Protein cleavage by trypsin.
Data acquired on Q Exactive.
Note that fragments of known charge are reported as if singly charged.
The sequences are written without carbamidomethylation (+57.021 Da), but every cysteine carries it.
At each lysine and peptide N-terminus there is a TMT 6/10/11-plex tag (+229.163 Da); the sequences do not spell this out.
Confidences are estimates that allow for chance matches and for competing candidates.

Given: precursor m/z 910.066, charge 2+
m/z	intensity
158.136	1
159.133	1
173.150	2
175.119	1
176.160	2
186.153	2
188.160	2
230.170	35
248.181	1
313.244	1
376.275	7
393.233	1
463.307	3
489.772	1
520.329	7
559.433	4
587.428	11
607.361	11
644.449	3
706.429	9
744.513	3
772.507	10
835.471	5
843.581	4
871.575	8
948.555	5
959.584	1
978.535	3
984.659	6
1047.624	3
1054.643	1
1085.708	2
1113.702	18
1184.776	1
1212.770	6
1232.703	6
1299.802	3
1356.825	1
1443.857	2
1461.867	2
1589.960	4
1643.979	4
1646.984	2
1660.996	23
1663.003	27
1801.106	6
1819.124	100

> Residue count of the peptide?
Number of residues: 11.

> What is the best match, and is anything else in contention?
KGQVLEVSGSK [99%]

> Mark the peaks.
230.170 (intact tag); 376.275 (y1); 463.307 (y2); 520.329 (y3); 559.433 (a1); 587.428 (b1); 607.361 (y4); 644.449 (b2); 706.429 (y5); 744.513 (a3); 772.507 (b3); 835.471 (y6); 843.581 (a4); 871.575 (b4); 948.555 (y7); 984.659 (b5); 1047.624 (y8); 1085.708 (a6); 1113.702 (b6); 1184.776 (a7); 1212.770 (b7); 1232.703 (y10); 1299.802 (b8); 1356.825 (b9); 1443.857 (b10); 1819.124 (precursor)

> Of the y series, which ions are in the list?
y1, y2, y3, y4, y5, y6, y7, y8 and y10.